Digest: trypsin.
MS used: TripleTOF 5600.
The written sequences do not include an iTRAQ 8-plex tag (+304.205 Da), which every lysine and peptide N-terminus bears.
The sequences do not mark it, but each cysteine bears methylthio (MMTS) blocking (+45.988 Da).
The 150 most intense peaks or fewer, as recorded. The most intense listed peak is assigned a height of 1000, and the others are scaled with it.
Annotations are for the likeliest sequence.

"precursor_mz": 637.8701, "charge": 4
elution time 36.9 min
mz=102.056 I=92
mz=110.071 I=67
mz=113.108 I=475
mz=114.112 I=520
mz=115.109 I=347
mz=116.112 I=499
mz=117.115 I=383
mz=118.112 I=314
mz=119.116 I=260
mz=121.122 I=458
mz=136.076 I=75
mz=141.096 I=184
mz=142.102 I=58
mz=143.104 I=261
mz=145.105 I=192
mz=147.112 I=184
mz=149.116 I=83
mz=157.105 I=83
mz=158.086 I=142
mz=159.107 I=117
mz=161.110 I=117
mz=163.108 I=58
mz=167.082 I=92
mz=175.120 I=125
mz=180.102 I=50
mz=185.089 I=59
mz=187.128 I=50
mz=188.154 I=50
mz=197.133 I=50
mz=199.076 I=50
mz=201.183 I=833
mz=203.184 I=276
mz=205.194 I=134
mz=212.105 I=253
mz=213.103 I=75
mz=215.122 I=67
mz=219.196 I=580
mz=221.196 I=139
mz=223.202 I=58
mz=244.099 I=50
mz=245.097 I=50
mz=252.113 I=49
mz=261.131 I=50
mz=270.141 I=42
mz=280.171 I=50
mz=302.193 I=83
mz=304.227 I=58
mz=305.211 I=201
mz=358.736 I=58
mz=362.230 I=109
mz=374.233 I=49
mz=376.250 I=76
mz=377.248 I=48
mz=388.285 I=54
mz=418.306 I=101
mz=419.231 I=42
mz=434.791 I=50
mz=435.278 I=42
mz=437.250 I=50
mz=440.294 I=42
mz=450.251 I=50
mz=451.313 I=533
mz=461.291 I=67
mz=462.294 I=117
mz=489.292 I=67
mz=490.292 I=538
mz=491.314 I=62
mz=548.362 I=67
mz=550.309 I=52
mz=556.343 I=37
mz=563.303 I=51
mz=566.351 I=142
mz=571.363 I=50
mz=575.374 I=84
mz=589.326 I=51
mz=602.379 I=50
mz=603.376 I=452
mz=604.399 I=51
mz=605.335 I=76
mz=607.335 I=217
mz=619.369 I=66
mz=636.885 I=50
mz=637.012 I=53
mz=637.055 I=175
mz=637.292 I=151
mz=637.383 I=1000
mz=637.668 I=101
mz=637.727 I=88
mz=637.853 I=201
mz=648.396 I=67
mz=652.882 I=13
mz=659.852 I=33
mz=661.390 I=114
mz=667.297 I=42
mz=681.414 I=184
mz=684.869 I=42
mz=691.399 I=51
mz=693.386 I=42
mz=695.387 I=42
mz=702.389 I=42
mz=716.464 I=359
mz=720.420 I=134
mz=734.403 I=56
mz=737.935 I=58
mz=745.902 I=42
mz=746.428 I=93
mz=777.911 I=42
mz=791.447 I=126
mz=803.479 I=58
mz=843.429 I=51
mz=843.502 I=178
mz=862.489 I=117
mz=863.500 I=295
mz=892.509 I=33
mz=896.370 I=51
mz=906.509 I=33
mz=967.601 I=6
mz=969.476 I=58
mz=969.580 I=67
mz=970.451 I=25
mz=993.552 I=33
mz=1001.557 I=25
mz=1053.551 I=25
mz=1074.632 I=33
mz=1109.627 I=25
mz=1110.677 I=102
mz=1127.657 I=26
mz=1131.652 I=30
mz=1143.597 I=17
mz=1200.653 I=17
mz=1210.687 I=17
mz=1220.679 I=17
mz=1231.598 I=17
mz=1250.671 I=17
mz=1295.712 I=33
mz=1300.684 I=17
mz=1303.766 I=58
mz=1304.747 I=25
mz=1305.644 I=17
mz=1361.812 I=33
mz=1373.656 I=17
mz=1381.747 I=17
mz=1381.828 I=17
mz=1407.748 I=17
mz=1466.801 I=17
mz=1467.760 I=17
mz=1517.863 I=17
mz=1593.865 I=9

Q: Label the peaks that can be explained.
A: 451.313 y1; 571.363 y5^2; 652.882 y6^2; 1361.812 y7; 681.414 y7^2; 737.935 y8^2; 843.502 y10^2; 362.230 b1; 490.292 b2; 603.376 b3; 716.464 b4; 863.500 b5; 1407.748 b10; 462.294 a2; 575.374 a3; 136.076 immonium Y; 305.211 cleaved tag; 113.108 reporter ion; 114.112 reporter ion; 115.109 reporter ion; 116.112 reporter ion; 117.115 reporter ion; 118.112 reporter ion; 119.116 reporter ion; 121.122 reporter ion

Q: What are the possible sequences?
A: GQILM(ox)PNIGYGSNKK
How sure: 99%

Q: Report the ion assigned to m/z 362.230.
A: The identity of the m/z 362.230 peak is b1: the first residue (G), charge 1+.

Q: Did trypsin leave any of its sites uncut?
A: No cut occurred after K14, so the count is 1.

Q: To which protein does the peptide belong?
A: Large ribosomal subunit protein eL32 (RPL32, P62910), residues 51 to 65.